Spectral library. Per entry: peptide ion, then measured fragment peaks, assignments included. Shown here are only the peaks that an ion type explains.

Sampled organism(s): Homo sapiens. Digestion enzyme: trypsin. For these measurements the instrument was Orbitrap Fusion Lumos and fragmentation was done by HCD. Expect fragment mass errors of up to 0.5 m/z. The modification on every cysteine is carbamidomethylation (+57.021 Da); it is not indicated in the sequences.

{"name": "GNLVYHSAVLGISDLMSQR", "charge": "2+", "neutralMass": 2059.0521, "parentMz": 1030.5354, "peaks": [[136.11,28,"immonium Y"],[144.03,27,"a2"],[172.04,40,"b2"],[175.16,28,"y1"],[285.12,100,"b3"],[356.16,19,"a4"],[366.15,49,"b4-H2O"],[384.25,32,"b4"],[390.21,19,"y3"],[521.23,25,"y4"],[634.29,66,"y5"],[635.34,19,"y5 M+1"],[656.39,37,"a6 or b13++"],[684.26,30,"b6"],[748.48,22,"y14-H2O++"],[757.55,61,"y14++"],[771.36,25,"b7"],[824.42,21,"b8-H2O"],[836.48,40,"y7"],[842.41,29,"b8"],[941.49,47,"b9"],[1006.43,99,"y9"],[1007.49,37,"y9 M+1"],[1021.66,40,"prec-H2O++"],[1054.60,28,"b10"],[1111.42,32,"b11"],[1119.54,86,"y10"],[1120.56,49,"y10 M+1"],[1218.64,53,"y11"],[1219.58,21,"y11 M+1"],[1289.64,49,"y12"],[1290.67,39,"y12 M+1"],[1376.71,97,"y13"],[1377.73,63,"y13 M+1"],[1513.70,36,"y14"],[1514.73,34,"y14 M+1"],[1676.72,20,"y15"]]}
Assignment confidence: 99%